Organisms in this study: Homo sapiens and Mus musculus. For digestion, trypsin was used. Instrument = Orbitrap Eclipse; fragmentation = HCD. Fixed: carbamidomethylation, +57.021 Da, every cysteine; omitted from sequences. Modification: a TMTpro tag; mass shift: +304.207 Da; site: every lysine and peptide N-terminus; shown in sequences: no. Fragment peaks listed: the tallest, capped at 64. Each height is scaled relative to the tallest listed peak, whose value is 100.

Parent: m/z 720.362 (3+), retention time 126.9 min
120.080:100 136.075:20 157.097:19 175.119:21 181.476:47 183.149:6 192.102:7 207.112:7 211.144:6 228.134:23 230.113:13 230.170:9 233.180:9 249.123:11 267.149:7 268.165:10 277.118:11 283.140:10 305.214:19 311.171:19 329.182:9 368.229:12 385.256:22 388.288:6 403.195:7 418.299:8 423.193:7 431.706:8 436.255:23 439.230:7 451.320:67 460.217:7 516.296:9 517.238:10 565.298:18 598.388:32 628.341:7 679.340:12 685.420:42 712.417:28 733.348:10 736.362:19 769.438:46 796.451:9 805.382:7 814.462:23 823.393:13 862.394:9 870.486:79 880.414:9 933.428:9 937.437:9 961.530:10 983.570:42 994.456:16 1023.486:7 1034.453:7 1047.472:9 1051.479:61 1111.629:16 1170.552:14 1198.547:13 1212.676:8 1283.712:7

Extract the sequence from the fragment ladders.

Charge 3+ and m/z 720.362 put the neutral mass of the precursor at 2158.064 Da.

For the y series, read from the C-terminus and start from water plus a proton (19.018):
y1 451.320: +432.302 = K(+304.21)
y2 598.388: +147.068 = F
y3 685.420: +87.032 = S
y4 814.462: +129.042 = E
y5 961.530: +147.068 = F
From: last y ion; to: whole peptide (MH+); difference: 1197.54 = an open gap

b series read N-terminus first; origin at a proton (1.007):
b1 436.255: +435.248 = M with the terminal +304.21
b2 565.298: +129.043 = E
b3 679.340: +114.042 = N
b4 736.362: +57.022 = G
b5 823.393: +87.031 = S
b6 880.414: +57.021 = G
b7 937.437: +57.023 = G
b8 994.456: +57.019 = G
b9 1051.479: +57.023 = G
b10 1198.547: +147.068 = F

Matched to MENGSGGGGFFESFK, 2158.065 Da calc.

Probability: 99%
Fragment annotation: imm. F at 120.080; y1 at 451.320; b9 at 1051.479; y3 at 685.420; y2 at 598.388; b1 at 436.255; y4 at 814.462; b4 at 736.362; tag ion at 305.214; b2 at 565.298; b8 at 994.456; a10 at 1170.552; b5 at 823.393; b10 at 1198.547; b3 at 679.340; internal FE at 277.118; internal FE-CO at 249.123; y5 at 961.530; b6 at 880.414; y4-H2O at 796.451; b7 at 937.437; b5-H2O at 805.382; a9 at 1023.486; b9-NH3 at 1034.453